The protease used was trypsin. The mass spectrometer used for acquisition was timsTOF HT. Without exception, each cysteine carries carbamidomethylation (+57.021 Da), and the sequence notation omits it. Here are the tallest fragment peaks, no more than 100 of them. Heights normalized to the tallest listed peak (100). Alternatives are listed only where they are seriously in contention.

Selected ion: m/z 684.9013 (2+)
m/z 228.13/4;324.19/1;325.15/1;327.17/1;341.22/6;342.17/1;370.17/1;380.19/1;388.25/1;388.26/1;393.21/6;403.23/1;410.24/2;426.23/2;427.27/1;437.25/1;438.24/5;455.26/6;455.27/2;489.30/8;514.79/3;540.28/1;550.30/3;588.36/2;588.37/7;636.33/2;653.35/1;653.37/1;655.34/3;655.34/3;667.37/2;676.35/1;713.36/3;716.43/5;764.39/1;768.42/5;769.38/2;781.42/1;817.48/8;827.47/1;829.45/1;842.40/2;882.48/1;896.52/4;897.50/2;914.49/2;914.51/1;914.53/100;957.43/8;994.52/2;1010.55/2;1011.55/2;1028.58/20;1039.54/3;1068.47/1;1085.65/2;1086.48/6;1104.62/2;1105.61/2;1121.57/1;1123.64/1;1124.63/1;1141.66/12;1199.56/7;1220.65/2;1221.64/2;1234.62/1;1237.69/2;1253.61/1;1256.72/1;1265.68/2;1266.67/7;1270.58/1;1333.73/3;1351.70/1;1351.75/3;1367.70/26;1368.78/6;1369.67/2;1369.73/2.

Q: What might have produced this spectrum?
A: LNLNPTQVTQIK, very high, 99%

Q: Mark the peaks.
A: b2 (228.13); b3-NH3 (324.19); PTQ internal (327.17); b3 (341.22); NLN internal (342.17); y3 (388.26); LNPT internal (426.23); a4 (427.27); b4-H2O (437.25); b4-NH3 (438.24); b4 (455.26); y4 (489.30); y9²⁺ (514.79); y5 (588.37); b6-NH3 (636.33); b6 (653.37); PTQVTQ internal (655.34); y6 (716.43); b7-NH3 (764.39); b7 (781.42); y7 (817.48); y8-H2O (896.52); y8-NH3 (897.50); y8 (914.53); y9-H2O (1010.55); y9-NH3 (1011.55); y9 (1028.58); y10-NH3 (1124.63); y10 (1141.66); y11-H2O (1237.69); precursor (1368.78)